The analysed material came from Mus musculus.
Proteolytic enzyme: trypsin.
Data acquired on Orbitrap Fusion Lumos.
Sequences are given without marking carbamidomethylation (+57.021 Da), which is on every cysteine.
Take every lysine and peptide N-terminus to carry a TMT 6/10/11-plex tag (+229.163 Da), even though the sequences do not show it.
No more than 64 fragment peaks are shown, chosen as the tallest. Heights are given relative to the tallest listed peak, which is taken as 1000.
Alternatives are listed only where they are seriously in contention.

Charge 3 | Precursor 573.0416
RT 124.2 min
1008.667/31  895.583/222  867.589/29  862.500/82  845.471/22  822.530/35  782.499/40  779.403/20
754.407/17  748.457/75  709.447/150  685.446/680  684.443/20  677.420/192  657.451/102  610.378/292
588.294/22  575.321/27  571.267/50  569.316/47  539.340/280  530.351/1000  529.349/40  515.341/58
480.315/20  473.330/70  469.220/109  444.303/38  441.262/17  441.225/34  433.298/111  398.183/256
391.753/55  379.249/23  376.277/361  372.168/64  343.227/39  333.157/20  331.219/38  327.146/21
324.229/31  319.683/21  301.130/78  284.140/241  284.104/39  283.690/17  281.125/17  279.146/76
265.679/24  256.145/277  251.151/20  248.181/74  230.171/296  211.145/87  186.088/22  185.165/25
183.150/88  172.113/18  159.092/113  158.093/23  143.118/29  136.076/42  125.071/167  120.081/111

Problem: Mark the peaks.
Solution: 376.277 = y1, 539.340 = y2, 610.378 = y3, 709.447 = y4, 822.530 = y5, 331.219 = b1, 444.303 = b2, 515.341 = b3, 685.446 = b5, 782.499 = b6, 895.583 = b7, 1008.667 = b8, 657.451 = a5, 867.589 = a7, 324.229 = int. LPL, 136.076 = imm Y, 230.171 = cleaved tag

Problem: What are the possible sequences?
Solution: TLAGLPLLVAYK, 0.99

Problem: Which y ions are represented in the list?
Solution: y1, y2, y3, y4 and y5.